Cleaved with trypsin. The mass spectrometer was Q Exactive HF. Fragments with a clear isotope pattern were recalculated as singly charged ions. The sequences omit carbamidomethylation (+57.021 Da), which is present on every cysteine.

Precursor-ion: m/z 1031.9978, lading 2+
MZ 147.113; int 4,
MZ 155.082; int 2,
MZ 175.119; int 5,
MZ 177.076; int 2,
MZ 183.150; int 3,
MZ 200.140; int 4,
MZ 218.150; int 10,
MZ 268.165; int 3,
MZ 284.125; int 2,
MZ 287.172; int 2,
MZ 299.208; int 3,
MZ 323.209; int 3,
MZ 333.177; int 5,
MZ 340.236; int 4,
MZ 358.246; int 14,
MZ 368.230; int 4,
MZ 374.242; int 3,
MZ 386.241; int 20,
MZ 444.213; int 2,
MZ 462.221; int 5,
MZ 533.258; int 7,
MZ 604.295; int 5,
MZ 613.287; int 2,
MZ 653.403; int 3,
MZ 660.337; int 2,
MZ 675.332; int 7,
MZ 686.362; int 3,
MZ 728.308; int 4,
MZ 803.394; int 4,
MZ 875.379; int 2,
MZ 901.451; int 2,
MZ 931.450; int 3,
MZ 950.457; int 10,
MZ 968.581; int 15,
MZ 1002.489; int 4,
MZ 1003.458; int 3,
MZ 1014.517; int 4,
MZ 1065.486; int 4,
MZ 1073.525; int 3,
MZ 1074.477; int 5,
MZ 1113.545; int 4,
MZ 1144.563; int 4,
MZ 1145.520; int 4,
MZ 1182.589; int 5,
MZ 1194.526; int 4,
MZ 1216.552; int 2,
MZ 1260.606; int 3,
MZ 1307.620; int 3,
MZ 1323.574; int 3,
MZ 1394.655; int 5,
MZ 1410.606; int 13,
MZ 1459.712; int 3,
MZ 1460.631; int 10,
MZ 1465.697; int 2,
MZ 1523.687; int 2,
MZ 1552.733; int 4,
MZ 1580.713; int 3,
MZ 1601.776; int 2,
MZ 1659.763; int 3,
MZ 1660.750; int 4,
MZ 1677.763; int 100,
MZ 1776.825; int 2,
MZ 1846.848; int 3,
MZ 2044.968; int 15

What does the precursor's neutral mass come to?
It is 2061.981 Da, since (m/z − 1.00728) × 2 gives that value.

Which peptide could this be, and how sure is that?
KASVPGLSEEDFQAAAEDAK, probability 0.99

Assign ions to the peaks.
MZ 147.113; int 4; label y1,
MZ 155.082; int 2; label internal-PG,
MZ 175.119; int 5; label unknown,
MZ 177.076; int 2; label unknown,
MZ 183.150; int 3; label unknown,
MZ 200.140; int 4; label b2,
MZ 218.150; int 10; label y2,
MZ 268.165; int 3; label internal-PGL,
MZ 284.125; int 2; label unknown,
MZ 287.172; int 2; label b3,
MZ 299.208; int 3; label unknown,
MZ 323.209; int 3; label unknown,
MZ 333.177; int 5; label y3,
MZ 340.236; int 4; label unknown,
MZ 358.246; int 14; label a4,
MZ 368.230; int 4; label b4-H2O,
MZ 374.242; int 3; label unknown,
MZ 386.241; int 20; label b4,
MZ 444.213; int 2; label y4-H2O,
MZ 462.221; int 5; label y4,
MZ 533.258; int 7; label y5,
MZ 604.295; int 5; label y6,
MZ 613.287; int 2; label internal-PGLSEE,
MZ 653.403; int 3; label b7,
MZ 660.337; int 2; label unknown,
MZ 675.332; int 7; label y7,
MZ 686.362; int 3; label unknown,
MZ 728.308; int 4; label unknown,
MZ 803.394; int 4; label y8,
MZ 875.379; int 2; label unknown,
MZ 901.451; int 2; label unknown,
MZ 931.450; int 3; label unknown,
MZ 950.457; int 10; label y9,
MZ 968.581; int 15; label unknown,
MZ 1002.489; int 4; label unknown,
MZ 1003.458; int 3; label unknown,
MZ 1014.517; int 4; label unknown,
MZ 1065.486; int 4; label y10,
MZ 1073.525; int 3; label unknown,
MZ 1074.477; int 5; label unknown,
MZ 1113.545; int 4; label b11,
MZ 1144.563; int 4; label unknown,
MZ 1145.520; int 4; label unknown,
MZ 1182.589; int 5; label unknown,
MZ 1194.526; int 4; label y11,
MZ 1216.552; int 2; label unknown,
MZ 1260.606; int 3; label b12,
MZ 1307.620; int 3; label unknown,
MZ 1323.574; int 3; label y12,
MZ 1394.655; int 5; label unknown,
MZ 1410.606; int 13; label y13,
MZ 1459.712; int 3; label b14,
MZ 1460.631; int 10; label unknown,
MZ 1465.697; int 2; label unknown,
MZ 1523.687; int 2; label y14,
MZ 1552.733; int 4; label unknown,
MZ 1580.713; int 3; label y15,
MZ 1601.776; int 2; label b16,
MZ 1659.763; int 3; label y16-H2O,
MZ 1660.750; int 4; label y16-NH3,
MZ 1677.763; int 100; label y16,
MZ 1776.825; int 2; label y17,
MZ 1846.848; int 3; label y18-NH3,
MZ 2044.968; int 15; label unknown

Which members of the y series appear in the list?
y1, y2, y3, y4, y5, y6, y7, y8, y9, y10, y11, y12, y13, y14, y15, y16 and y17.

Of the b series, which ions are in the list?
b2, b3, b4, b7, b11, b12, b14 and b16.